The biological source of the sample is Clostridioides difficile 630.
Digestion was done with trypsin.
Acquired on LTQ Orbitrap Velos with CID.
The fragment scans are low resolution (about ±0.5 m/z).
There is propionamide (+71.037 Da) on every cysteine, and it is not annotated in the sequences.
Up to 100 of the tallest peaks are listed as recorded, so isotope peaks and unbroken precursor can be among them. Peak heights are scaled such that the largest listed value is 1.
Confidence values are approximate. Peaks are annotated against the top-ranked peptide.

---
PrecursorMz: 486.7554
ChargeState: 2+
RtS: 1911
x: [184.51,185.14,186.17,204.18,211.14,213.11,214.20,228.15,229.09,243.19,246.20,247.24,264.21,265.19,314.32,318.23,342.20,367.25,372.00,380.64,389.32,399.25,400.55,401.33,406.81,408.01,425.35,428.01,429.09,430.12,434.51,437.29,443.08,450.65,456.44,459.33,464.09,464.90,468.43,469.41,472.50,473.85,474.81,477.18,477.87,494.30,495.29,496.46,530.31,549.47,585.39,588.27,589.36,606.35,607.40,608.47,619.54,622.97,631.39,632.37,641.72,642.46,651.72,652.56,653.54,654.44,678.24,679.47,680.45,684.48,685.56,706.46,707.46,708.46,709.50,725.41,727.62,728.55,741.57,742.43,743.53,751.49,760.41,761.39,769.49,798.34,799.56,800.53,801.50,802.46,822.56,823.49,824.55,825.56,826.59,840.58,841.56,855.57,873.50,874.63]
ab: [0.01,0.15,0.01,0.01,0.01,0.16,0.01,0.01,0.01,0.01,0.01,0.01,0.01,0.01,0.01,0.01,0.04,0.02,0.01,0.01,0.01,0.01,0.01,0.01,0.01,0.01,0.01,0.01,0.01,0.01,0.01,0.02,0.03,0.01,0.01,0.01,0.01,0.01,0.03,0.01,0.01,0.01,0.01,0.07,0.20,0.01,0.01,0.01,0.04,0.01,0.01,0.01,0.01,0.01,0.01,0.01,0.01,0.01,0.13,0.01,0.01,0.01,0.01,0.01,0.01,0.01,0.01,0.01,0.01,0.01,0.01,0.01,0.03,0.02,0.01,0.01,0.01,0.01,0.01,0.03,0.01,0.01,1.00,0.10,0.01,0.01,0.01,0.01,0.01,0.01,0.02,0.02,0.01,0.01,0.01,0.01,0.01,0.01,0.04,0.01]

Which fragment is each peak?
| m/z | ion |
|---|---|
| 530.31 | y4 |
| 631.39 | y5 |
| 760.41 | y6 |
| 873.50 | y7 |
| 213.11 | b2 |
| 342.20 | b3 |
| 742.43 | y6-H2O |
| 185.14 | a2 |
| 477.87 | prec-H2O++ |
| 632.37 | y5 13C |
| 743.53 | y6-H2O 13C |
| 761.39 | y6 13C |
| 874.63 | y7 13C |

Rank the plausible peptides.
VIETYYGK
Certainty: 0.99